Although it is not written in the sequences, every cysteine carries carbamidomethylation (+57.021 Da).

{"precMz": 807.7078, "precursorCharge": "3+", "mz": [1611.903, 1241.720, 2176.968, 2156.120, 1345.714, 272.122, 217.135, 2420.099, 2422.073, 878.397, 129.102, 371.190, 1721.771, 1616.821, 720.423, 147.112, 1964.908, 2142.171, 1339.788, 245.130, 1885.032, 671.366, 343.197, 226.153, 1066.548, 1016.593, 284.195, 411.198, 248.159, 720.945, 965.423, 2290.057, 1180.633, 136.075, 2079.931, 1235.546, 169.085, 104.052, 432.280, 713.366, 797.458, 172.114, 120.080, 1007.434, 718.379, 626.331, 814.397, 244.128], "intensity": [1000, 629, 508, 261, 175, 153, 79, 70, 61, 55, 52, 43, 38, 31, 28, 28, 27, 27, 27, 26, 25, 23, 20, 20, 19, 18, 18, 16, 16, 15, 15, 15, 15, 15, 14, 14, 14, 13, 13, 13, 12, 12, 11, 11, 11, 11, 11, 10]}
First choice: MLPDK(cr)DCRYALYDATYETK, 25%
Marked peaks:
  104.052 immonium M
  129.102 y(1)-H2O
  136.075 immonium Y
  147.112 y(1)
  217.135 a(2)
  245.130 b(2)
  248.159 y(2)
  1964.908 y(15)
  2079.931 y(16)
  2176.968 y(17)
  2290.057 y(18)

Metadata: The study covers Homo sapiens and Mus musculus. Sample conditions: method: HCD, Orbitrap MS/MS peak list (MaxQuant). Cleaved with trypsin. Note that fragments of known charge are reported as if singly charged.